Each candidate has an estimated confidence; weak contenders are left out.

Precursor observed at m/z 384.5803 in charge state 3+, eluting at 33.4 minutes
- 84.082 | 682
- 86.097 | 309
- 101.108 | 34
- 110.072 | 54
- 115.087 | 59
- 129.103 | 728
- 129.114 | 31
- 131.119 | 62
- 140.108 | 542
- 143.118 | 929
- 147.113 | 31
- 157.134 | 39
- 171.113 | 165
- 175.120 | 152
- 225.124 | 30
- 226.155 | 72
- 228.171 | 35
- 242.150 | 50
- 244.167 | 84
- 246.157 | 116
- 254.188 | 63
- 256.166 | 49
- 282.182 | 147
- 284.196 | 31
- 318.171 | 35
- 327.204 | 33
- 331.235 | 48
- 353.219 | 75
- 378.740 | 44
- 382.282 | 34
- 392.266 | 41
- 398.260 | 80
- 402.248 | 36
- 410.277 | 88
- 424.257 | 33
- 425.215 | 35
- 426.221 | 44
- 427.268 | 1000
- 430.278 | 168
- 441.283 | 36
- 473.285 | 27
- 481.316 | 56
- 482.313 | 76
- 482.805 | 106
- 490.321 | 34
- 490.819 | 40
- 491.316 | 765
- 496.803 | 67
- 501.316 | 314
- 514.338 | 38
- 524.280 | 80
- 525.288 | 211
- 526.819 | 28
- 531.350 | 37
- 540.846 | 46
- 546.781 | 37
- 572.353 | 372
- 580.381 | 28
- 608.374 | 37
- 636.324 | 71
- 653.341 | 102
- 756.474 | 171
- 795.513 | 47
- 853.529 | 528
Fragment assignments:
y1 +R: 175.120
y2 +A: 246.157
y3 +K(+56.03): 430.278
y4 +A: 501.316
y5 +A: 572.353
y6 +K(+56.03): 756.474
y6++: 378.740
y7 +P: 853.529
y7++: 427.268
y8++ +K: 491.316
y9++ +V: 540.846
b2 +AV: 171.113
b5 +KPK(+56.03): 580.381
y8-NH3++: 482.805
b3-NH3: 282.182
b7-NH3++: 353.219
a2: 143.118
KP internal: 226.155
VK internal: 228.171
K(+56.03)A internal: 256.166
K(+56.03)AA internal: 327.204
KPK(+56.03) internal: 410.277
PK(+56.03)AA internal: 424.257
KPK(+56.03)A internal: 481.316
PK(+56.03)AAK(+56.03) internal: 608.374
immonium K-NH3: 84.082
immonium K: 101.108
immonium R: 129.114
Possible peptides: {"AVKPK(+56.03)AAK(+56.03)AR": "90%"}
Modified residues: propionylation on K5 and propionylation on K8
Elemental formula: C52H94N16O13
Matched intensity: 65%
Backbone bonds with an ion: 9 of 9
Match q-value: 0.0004
Organism: Homo sapiens

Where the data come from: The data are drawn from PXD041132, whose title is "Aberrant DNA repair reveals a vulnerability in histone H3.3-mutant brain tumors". Taxon: Homo sapiens. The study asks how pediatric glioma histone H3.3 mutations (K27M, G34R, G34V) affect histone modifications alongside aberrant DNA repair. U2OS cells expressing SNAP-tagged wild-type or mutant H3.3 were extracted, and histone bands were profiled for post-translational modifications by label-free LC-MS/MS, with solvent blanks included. Enzymatic digestion was performed using trypsin. Which instrument and fragmentation? Q Exactive HF and HCD.